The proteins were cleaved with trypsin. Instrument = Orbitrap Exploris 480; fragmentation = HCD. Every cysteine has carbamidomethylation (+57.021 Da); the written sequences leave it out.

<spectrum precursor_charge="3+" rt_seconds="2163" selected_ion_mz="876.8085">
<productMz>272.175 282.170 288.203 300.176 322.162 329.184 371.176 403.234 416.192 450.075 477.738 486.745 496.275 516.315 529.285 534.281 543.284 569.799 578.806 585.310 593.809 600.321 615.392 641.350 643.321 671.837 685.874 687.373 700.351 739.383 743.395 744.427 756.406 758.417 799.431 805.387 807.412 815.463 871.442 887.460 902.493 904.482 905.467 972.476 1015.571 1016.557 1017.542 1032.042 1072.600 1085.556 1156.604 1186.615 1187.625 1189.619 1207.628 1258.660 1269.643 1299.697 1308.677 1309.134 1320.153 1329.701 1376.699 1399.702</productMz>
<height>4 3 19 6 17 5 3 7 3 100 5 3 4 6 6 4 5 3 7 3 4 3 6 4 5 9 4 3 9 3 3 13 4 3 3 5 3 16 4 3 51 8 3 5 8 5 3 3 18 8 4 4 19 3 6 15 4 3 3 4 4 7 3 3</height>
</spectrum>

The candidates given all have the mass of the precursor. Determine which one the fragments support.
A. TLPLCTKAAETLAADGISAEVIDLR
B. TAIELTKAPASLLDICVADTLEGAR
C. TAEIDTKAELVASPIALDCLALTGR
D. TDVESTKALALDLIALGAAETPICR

Answer: A

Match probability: 90%
Peak identities:
902.493,y8
288.203,y2
1187.625,y11
1072.600,y10
815.463,y7
1258.660,y12
744.427,y6
1015.571,y9
1085.556,b10
403.234,y3
1329.701,y13
1207.628,y23^2
615.392,y5
516.315,y4
543.284,b10^2
329.184,internal GISA
641.350,b12-H2O^2
1186.615,b11
593.809,b11^2
534.281,b10-H2O^2
685.874,b13^2
600.321,internal PLCTK
807.412,b16^2
371.176,internal PLC
1299.697,b12
585.310,b5